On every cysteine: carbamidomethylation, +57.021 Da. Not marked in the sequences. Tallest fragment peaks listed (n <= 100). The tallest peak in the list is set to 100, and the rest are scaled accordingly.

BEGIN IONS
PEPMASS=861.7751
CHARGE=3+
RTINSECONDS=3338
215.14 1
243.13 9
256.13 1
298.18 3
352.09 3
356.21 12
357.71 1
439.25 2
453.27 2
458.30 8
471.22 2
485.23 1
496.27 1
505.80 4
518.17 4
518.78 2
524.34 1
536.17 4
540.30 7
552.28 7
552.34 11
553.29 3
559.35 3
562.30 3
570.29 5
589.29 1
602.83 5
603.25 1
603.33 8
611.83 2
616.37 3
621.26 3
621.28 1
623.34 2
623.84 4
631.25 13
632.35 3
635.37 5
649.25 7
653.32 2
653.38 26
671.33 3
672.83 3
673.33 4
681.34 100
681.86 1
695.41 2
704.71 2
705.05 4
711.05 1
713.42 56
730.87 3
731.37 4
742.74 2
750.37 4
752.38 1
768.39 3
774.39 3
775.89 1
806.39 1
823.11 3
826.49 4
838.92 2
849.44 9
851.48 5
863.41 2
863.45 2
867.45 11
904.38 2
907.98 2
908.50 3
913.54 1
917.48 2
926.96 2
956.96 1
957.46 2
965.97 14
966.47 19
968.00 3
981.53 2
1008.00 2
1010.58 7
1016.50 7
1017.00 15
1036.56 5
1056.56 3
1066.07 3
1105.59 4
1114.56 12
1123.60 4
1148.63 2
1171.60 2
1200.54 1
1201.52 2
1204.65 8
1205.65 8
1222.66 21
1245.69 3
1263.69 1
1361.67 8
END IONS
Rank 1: IEIPVTPTGQSVPSS(ph)PSIPGTPTLK 95%
Mods: phosphorylation on S15
Chemical formula: C112H188N27O40P
Calculated monoisotopic mass: 2582.3245 Da
Cleavages seen: 18 of 24
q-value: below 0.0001
Protein match: mRNA (2'-O-methyladenosine-N(6)-)-methyltransferase (PCIF1, Q9H4Z3)
Organism: Homo sapiens
Neutral mass: 2582.303 Da
Residues the ladder does not order: I1-E2, P7-T8, P13-S14, P22-K25
Ions assigned: 681.34 y13^2, 713.42 y7, 653.38 b6, 1222.66 b12, 966.47 y19^2 isotope, 1017.00 y20^2 isotope, 965.97 y19^2, 1114.56 y22^2, 356.21 b3, 552.34 b5, 243.13 b2, 1205.65 b12-17, 1204.65 b12-18, 458.30 y4, 1361.67 y13, 540.30 y11-98^2, 1010.58 y10, 1016.50 y20^2, 649.25 int. PSS(ph)PSI, 635.37 b6-18, 570.29 int. PTGQSV, 1036.56 b10, 851.48 b8, 826.49 y8, 1123.60 b11, 731.37 y14^2 isotope, 505.80 y10^2, 536.17 int. PSS(ph)PS, 1105.59 b11-18, 673.33 y13-17^2 isotope, 672.83 y13-17^2, 730.87 y14^2, 559.35 y5, 616.37 y6, 908.50 b9, 774.39 y15^2, 298.18 int. PVT, 632.35 y13-98^2, 553.29 int. PVTPTG, 957.46 y19-17^2, 439.25 int. EIPV, 1008.00 y20-17^2, 453.27 b4, 471.22 int. PTGQS, 695.41 y7-18, 913.54 y9, 956.96 y19-18^2, 1263.69 y13-98, 496.27 int. PVTPT, 215.14 a2, 589.29 y11^2

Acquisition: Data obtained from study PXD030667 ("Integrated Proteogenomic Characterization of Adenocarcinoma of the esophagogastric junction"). Biological source: Homo sapiens. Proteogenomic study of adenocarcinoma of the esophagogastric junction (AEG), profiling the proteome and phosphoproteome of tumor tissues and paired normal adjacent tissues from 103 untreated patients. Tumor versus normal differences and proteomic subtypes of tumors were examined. Cleaved with trypsin. The instrument was autoflex.